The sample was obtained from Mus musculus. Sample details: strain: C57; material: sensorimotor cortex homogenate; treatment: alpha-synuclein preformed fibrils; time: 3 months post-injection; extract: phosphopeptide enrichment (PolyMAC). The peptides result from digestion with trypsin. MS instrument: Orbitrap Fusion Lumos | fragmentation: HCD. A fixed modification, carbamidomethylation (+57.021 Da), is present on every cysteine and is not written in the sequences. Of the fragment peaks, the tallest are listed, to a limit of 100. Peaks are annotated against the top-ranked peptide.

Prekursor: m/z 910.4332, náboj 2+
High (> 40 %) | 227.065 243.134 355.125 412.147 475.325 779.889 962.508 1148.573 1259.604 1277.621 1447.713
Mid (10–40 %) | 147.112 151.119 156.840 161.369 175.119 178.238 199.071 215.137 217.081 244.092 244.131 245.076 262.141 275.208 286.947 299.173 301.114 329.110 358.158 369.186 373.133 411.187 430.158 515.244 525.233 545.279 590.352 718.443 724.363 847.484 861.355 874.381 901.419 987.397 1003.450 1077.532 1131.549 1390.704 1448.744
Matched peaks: y1 147.112, internal LE-CO 215.137, a2 217.081, b2-H2O 227.065, internal LE 243.134, internal DQ 244.092, b2 245.076, y2 275.208, internal QGL 299.173, internal DQG 301.114, b3-H2O 355.125, b3 373.133, b4-H2O 412.147, b4 430.158, y4 475.325, b5-H2O 525.233, y5 590.352, y6 718.443, y13++ 724.363, y14-NH3++ 779.889, y7 847.484, prec-H2O++ 901.419, y8 962.508, y9 1077.532, y10-NH3 1131.549, y10 1148.573, y11-H2O 1259.604, y11 1277.621, y12 1390.704, y13 1447.713
Putative IDs:
1. EDQGLEADDEKDSLKK	0.99
Mods: none
Chemical formula: C74H122N20O33
Theoretical neutral mass: 1818.8483 Da
Precursor error: +1.9 ppm
Explained intensity: 76%
Bonds covered: 13 of 15
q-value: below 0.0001
Species: Mus musculus
Measured neutral mass: 1818.852 Da